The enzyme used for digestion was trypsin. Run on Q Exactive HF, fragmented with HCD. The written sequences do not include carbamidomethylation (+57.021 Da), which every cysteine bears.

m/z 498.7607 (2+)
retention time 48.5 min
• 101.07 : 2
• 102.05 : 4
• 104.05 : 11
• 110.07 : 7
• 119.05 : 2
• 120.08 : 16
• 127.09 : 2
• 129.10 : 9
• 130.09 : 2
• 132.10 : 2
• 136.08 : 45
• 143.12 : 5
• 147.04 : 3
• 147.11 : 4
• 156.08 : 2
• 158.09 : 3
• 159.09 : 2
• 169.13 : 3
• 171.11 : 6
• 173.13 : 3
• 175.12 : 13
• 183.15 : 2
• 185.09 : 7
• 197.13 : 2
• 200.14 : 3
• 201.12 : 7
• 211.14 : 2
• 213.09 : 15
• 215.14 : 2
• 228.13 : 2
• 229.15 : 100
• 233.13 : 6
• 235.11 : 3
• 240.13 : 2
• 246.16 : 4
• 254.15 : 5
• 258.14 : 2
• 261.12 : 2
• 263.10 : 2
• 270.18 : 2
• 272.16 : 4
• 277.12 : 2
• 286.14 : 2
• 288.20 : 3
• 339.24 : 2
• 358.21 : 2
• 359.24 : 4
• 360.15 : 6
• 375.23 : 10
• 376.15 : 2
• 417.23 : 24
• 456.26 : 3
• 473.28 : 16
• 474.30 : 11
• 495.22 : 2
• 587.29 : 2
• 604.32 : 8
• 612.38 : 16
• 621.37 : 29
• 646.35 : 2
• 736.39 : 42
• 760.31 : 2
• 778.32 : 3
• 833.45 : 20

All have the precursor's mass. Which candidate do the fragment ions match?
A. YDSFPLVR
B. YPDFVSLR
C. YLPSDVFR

The answer is B, YPDFVSLR. b and y ions matched to peaks: 3 for A, 10 for B and 3 for C.

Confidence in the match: 99%
Fragment matches:
imm F	120.08
imm Y	136.08
y1-NH3	158.09
SL-CO internal	173.13
y1	175.12
PD-CO internal	185.09
SL internal	201.12
PD internal	213.09
a2	233.13
DF-CO internal	235.11
b2	261.12
DF internal	263.10
y2	288.20
y3-NH3	358.21
PDF internal	360.15
y3	375.23
b3	376.15
y7^2+	417.23
y4	474.30
y5	621.37
y6	736.39
y7	833.45